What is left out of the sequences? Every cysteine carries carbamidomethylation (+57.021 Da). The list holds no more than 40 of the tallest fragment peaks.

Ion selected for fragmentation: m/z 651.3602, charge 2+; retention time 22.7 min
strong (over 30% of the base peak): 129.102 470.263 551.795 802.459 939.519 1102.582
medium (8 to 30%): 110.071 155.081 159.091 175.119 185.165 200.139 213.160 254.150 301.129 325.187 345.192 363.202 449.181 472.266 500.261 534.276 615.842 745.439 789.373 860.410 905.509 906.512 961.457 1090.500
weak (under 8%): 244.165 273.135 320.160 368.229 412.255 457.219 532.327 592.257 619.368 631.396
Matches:
- AKYHGNVMLLR 99%
PTMs: none
Calculated mass: 1300.7074 Da
Explained intensity: 60%
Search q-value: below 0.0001
Protein match: Fatty acid synthase (FASN, P49327)
Residues: 2437-2447
Organism: Homo sapiens
Precursor neutral mass: 1300.706 Da
Fragment matches: y7 802.459, y8 939.519, y8^2 470.263, y9 1102.582, y9^2 551.795, immonium H 110.071, y1 175.119, b2 200.139, internal-YH 301.129, y6 745.439, a4 472.266, b3 363.202, y10^2 615.842, b3-H2O 345.192, b4 500.261, y4 532.327, internal-YH-CO 273.135, y5 631.396

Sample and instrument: Species: Homo sapiens. TurboID streptavidin pull-down gel bands; reduction, alkylation, in-gel trypsin digestion. Digest: trypsin. Spectra were acquired by HCD fragmentation.